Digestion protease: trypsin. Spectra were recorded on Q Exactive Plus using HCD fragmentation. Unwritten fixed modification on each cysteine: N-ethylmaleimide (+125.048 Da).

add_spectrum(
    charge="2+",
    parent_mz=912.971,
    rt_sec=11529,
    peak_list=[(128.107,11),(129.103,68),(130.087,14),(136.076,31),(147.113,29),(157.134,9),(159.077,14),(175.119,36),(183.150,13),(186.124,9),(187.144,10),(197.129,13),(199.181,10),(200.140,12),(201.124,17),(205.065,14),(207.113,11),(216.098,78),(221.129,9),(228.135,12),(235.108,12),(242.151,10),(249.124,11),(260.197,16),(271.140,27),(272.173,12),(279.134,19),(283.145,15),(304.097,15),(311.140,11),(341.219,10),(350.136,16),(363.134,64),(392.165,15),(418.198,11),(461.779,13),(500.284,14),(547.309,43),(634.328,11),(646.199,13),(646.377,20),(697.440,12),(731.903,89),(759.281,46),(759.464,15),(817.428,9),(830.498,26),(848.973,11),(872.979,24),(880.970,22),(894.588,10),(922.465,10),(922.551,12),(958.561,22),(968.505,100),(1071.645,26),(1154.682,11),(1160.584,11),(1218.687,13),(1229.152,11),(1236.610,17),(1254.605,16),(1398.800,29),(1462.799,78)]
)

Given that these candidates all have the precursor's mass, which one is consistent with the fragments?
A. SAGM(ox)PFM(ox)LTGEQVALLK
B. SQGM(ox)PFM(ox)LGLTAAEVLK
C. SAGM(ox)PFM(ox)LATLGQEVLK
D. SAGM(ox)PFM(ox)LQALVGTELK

Candidate D. b and y ions matched in the spectrum: 10 for A, 3 for B, 10 for C and 14 for D.

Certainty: highly likely
Assignments: y13²⁺ = 731.903 | y13 = 1462.799 | b3 = 216.098 | y1-H2O = 129.103 | b4 = 363.134 | y5 = 547.309 | y13-CH4SO = 1398.800 | y1 = 147.113 | y8 = 830.498 | y10 = 1071.645 | y9 = 958.561 | p-CH4SO²⁺ = 880.970 | y6 = 646.377 | y2 = 260.197 | y7 = 759.464 | int M(ox)PF = 392.165 | b2 = 159.077 | y1-NH3 = 130.087 | y11 = 1218.687 | y11-CH4SO = 1154.682 | int ALVG = 341.219